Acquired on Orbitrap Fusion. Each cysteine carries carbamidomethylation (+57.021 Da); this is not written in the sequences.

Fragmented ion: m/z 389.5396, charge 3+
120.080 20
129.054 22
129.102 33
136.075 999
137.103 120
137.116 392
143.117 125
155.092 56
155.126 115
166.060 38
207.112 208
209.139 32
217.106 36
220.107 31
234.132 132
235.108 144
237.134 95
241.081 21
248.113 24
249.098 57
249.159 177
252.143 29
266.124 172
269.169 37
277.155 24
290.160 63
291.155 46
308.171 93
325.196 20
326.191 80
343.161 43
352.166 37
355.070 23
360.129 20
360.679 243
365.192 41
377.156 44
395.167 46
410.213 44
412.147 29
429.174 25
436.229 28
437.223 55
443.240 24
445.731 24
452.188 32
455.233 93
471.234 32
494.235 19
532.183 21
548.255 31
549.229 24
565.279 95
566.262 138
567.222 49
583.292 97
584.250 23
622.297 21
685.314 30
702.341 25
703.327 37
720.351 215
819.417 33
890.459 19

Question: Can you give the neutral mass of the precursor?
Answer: That works out to 1165.597 Da: (m/z − 1.00728) × 3.

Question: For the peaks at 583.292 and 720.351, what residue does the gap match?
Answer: The gap amounts to 137.059; the matching residue is histidine (H) at residue mass 137.059.

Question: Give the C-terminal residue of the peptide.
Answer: K, lysine.

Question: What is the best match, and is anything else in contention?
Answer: LYAVHQEGNK[Label:13C(6)15N(2)]
Confidence: 99%
Next best: none found

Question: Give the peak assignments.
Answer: 155.126 = y1 | 269.169 = y2 | 326.191 = y3 | 455.233 = y4 | 583.292 = y5 | 720.351 = y6 | 360.679 = y6++ | 819.417 = y7 | 410.213 = y7++ | 890.459 = y8 | 445.731 = y8++ | 277.155 = b2 | 137.116 = y1-H2O | 252.143 = y2-NH3 | 437.223 = y4-H2O | 565.279 = y5-H2O | 566.262 = y5-NH3 | 702.341 = y6-H2O | 703.327 = y6-NH3 | 352.166 = y6-NH3++ | 249.159 = a2 | 207.112 = int(YA-CO) | 209.139 = int(VH-CO) | 235.108 = int(YA) | 237.134 = int(VH) | 266.124 = int(HQ) | 308.171 = int(AVH) | 365.192 = int(VHQ) | 377.156 = int(HQE-H2O) | 395.167 = int(HQE) | 429.174 = int(QEGN) | 436.229 = int(AVHQ) | 452.188 = int(HQEG) | 471.234 = int(YAVH) | 494.235 = int(VHQE) | 136.075 = imm. Y